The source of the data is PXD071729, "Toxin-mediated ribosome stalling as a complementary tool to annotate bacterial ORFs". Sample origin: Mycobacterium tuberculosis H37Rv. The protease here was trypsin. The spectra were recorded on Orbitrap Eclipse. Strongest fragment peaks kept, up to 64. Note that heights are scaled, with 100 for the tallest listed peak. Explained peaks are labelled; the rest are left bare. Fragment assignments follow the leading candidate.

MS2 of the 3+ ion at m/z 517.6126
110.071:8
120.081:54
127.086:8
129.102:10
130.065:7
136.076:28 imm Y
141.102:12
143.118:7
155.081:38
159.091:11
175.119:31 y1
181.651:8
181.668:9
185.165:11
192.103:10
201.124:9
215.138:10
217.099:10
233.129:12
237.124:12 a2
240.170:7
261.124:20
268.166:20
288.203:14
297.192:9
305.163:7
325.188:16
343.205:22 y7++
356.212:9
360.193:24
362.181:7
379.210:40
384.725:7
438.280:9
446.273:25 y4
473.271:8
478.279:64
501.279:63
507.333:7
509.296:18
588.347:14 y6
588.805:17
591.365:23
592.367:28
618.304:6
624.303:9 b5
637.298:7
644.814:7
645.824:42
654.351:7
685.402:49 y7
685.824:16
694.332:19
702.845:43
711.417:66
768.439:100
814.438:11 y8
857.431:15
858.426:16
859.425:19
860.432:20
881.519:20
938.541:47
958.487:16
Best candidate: YTPYVIEPAAGLTR
P(correct): 0.90
Mass error: +1.2 ppm
Intensity explained: 15%
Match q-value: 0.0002
Species: Mycobacterium tuberculosis
Observed mass: 1549.816 Da
Probably co-isolated: LEDKGVTDVIVGFR [z=3] - 379.210 y3, 478.279 y4, 591.365 y5, 858.426 b8